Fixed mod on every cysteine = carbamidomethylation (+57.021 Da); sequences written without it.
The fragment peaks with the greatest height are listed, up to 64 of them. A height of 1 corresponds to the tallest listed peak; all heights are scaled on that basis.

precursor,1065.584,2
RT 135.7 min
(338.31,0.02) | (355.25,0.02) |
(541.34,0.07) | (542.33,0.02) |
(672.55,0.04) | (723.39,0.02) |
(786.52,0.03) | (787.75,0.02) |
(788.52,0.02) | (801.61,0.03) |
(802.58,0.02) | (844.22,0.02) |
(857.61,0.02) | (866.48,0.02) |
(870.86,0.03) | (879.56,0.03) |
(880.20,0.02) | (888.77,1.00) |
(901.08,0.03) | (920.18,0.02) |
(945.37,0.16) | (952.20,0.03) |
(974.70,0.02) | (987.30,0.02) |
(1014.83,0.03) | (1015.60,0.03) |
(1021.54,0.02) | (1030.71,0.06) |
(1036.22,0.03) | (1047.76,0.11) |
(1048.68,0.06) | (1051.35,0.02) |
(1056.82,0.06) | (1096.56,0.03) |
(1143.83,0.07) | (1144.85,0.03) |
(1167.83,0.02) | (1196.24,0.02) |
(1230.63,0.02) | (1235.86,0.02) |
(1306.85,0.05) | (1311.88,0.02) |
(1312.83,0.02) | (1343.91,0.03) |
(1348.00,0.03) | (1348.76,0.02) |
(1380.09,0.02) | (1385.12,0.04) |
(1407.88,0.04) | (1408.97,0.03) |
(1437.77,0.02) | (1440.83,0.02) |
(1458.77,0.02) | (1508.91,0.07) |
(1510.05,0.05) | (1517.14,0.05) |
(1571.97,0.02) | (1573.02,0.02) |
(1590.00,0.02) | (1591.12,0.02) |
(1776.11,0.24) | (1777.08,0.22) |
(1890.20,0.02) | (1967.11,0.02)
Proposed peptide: QLIPGLTTYENVEMPLALK
ID confidence: 99%
PTMs: none | Formula: C97H160N22O29S | Calculated mass: 2129.1442 Da | Measured neutral mass: 2129.153 Da | Specificity: one end was not made by the enzyme | Order taken from the database: Q1-L2, P4-L6, N11-V12, P15-K19
Explained peaks: y6 (672.55) | y7 (801.61) | y9 (1014.83) | y10 (1143.83) | y11 (1306.85) | y12 (1407.88) | y13 (1508.91) | y16 (1776.11) | y16++ (888.77) | y17++ (945.37) | b3 (355.25) | b14 (1590.00) | y16-H2O++ (879.56) | b3-NH3 (338.31) | b12-H2O (1311.88) | b13-H2O (1440.83) | b14-H2O (1571.97) | b18-NH3 (1967.11) | p-H2O++ (1056.82) | y7 isotope (802.58) | y10 isotope (1144.85) | y12 isotope (1408.97) | y13 isotope (1510.05) | b14 isotope (1591.12) | y16 isotope (1777.08)

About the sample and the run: The sample comes from Bacillus subtilis subsp. subtilis str. 168. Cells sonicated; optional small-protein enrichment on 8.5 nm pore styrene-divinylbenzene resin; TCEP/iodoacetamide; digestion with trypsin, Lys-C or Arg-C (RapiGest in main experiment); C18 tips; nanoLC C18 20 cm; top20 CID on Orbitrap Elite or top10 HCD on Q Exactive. Experimental condition: strain: 168 trp+; material: cells; extract: trypsin digest; method: LTQ Orbitrap Elite, CID. Digestion of the proteins employed trypsin. The spectra were recorded with CID fragmentation. Low-resolution MS/MS; allow 0.5 m/z on fragment masses.